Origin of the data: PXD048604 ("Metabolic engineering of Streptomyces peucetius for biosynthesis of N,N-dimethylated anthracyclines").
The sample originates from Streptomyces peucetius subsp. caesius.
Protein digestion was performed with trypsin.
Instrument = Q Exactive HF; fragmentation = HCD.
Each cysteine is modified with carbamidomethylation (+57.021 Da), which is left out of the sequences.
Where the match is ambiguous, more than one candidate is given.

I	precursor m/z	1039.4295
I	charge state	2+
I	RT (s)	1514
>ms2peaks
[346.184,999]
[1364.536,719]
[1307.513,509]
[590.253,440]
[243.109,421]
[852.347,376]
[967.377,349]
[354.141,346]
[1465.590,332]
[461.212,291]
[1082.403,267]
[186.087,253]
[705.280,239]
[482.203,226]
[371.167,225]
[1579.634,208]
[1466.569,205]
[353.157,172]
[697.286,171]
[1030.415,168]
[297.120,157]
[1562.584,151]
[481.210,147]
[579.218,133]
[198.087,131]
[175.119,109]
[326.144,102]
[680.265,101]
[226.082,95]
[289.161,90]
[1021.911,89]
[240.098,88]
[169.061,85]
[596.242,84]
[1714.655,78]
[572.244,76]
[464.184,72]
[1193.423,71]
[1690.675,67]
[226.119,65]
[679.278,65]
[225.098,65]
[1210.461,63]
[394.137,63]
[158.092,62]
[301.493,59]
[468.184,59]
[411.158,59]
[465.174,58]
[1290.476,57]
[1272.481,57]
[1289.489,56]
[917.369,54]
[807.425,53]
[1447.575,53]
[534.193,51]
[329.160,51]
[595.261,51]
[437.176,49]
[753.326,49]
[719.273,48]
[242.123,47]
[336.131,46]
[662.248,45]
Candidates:
1. QGGQQNTGPQDDFDEDGGGR: confident, 99%
Chemical formula: C81H120N28O37
Theoretical neutral mass: 2076.8369 Da
Precursor error: +3.6 ppm
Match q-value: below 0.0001
Species: Streptomyces peucetius
Neutral mass: 2076.844 Da
Order not shown by the fragments: Q1-G2
Labelled peaks: 158.092 -> a2, 169.061 -> b2-NH3, 175.119 -> y1, 186.087 -> b2, 225.098 -> b3-H2O, 226.082 -> b3-NH3, 226.119 -> PQ internal, 243.109 -> b3, 289.161 -> y3, 329.160 -> y4-NH3, 346.184 -> y4, 353.157 -> b4-H2O, 354.141 -> b4-NH3, 371.167 -> b4, 461.212 -> y5, 482.203 -> b5-NH3, 572.244 -> y6-H2O, 590.253 -> y6, 595.261 -> b6-H2O, 596.242 -> b6-NH3, 697.286 -> b7-NH3, 705.280 -> y7, 753.326 -> b8-H2O, 852.347 -> y8, 967.377 -> y9, 1030.415 -> p-H2O^2, 1082.403 -> y10, 1210.461 -> y11, 1290.476 -> y12-NH3, 1307.513 -> y12, 1364.536 -> y13, 1447.575 -> y14-H2O, 1465.590 -> y14, 1579.634 -> y15, 1714.655 -> b16-H2O